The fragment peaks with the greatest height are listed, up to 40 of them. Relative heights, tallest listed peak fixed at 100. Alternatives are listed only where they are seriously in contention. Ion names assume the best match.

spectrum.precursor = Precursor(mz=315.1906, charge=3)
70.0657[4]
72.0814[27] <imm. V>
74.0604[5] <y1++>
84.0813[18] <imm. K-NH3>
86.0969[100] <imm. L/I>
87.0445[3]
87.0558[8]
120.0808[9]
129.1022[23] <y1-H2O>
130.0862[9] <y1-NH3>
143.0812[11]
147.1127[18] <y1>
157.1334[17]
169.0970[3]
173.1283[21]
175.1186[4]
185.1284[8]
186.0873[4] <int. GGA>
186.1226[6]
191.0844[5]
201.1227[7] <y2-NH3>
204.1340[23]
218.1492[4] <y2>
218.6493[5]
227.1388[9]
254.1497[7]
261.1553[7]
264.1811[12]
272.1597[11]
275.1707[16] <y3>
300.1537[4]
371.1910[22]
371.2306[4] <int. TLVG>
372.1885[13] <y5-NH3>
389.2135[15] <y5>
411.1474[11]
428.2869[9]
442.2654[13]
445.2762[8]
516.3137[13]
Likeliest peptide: QLTLVGGGAK [90%]
PTMs: none
Chemical formula: C41H74N12O13
Calculated mass: 942.5498 Da
Mass error: +0.1 ppm
Bonds covered: 4 of 9
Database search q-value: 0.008
Taxon: Saccharomyces cerevisiae

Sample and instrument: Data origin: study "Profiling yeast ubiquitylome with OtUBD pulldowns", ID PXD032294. This one is from Saccharomyces cerevisiae. Sample conditions: material: whole cell lysate, affinity pulldown eluate; medium: YPD; time: mid-exponential phase. The sample was digested using trypsin. The data come from Q Exactive.